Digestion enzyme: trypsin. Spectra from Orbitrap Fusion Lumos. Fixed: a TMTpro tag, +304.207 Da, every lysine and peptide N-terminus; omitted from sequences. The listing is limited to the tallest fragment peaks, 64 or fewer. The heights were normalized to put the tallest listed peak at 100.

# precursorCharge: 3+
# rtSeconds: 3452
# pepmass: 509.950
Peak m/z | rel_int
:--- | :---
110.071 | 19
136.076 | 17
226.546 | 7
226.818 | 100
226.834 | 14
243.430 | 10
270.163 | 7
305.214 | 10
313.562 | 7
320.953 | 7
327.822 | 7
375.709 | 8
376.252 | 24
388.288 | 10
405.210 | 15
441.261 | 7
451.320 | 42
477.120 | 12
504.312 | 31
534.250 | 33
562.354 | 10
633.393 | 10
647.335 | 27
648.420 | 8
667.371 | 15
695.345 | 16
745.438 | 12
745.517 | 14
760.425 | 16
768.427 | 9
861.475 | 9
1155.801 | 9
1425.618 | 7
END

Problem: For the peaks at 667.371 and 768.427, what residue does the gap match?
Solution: The gap amounts to 101.056; the matching residue is threonine (T) at residue mass 101.048.

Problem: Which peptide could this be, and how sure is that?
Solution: AQYTLIETER
Assignment confidence: 99%

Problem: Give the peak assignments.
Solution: y(4) at 534.250, b(2) at 504.312, y(5) at 647.335, b(1) at 376.252, imm. Y at 136.076, y(6) at 760.425, y(3) at 405.210, b(3) at 667.371, cleaved tag at 305.214, b(4) at 768.427, y(7) at 861.475

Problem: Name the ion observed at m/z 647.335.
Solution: The m/z 647.335 peak is y(5), meaning the last 5 residues (IETER), charge 1+.

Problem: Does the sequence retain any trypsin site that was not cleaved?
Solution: No missed cleavages.